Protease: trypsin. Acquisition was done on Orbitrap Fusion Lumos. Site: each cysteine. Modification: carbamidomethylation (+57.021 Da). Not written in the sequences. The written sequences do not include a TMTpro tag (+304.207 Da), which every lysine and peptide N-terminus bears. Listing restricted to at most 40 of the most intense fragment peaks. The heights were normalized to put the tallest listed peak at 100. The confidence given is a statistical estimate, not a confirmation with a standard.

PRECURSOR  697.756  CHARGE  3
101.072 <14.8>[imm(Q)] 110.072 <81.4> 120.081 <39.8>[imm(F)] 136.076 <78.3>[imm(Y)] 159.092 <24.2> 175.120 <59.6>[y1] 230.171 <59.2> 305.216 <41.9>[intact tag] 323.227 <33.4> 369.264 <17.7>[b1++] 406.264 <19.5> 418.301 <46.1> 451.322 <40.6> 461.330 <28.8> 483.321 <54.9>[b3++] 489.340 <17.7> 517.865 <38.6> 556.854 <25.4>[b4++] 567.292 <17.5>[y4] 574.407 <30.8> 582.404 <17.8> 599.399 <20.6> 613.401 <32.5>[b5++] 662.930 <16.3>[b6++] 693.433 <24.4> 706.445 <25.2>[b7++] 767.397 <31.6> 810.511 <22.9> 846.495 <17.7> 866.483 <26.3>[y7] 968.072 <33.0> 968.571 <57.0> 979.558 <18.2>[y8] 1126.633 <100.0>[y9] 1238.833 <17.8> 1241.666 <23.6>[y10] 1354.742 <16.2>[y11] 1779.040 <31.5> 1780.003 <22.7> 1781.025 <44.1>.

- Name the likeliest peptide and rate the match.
  KLDFLVSIYTQR
Estimated probability: 0.99

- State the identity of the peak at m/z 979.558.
  The peak at m/z 979.558 is y8: the last 8 residues (LVSIYTQR), charge 1+.

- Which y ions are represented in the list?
  y1, y4, y7, y8, y9, y10 and y11.

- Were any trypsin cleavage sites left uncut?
  Total missed: 1 (after K1).